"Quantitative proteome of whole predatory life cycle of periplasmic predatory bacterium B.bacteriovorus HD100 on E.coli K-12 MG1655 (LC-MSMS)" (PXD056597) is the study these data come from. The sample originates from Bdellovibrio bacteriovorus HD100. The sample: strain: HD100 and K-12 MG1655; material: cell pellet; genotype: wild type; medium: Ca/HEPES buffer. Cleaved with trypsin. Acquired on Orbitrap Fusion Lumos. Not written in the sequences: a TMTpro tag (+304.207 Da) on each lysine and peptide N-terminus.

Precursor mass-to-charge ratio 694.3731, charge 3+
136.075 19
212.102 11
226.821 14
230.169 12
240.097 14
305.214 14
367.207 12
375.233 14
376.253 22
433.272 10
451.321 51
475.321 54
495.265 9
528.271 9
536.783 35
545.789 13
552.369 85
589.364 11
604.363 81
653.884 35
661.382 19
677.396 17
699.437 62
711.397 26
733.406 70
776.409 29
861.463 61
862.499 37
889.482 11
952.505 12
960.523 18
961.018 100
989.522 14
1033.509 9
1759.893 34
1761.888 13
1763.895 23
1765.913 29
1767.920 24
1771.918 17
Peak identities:
- 451.321: y(1)+ +K
- 552.369: y(2)+ +T
- 699.437: y(3)+ +F
- 862.499: y(4)+ +Y
- 376.253: b(1)+ +A
- 475.321: b(2)+ +V
- 604.363: b(3)+ +E
- 733.406: b(4)+ +E
- 861.463: b(5)+ +Q
- 989.522: b(6)+ +Q
- 136.075: Imm-Y
- 305.214: intact tag
Best candidate: AVEEQQTEYFTK
Confidence: near certain, 99%
Formula: C81[13C]14H147N17[15N]4O30 | Theoretical neutral mass: 2080.0974 Da | Intensity explained: 50% | Backbone bonds with an ion: 10 of 11 | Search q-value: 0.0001 | Protein: Chromosome partition protein Smc (smc, Q6MNS9) | Protein positions: 285-296 | Taxon: Bdellovibrio bacteriovorus | Order taken from the database: T7-E8
Looks chimeric with: GALDDEQLKESIR/3 at m/z 694.73, with y(3)+ 375.233, b(2)+ 433.272, b(4)+ 661.382, b(5)+ 776.409, b(7)+ 1033.509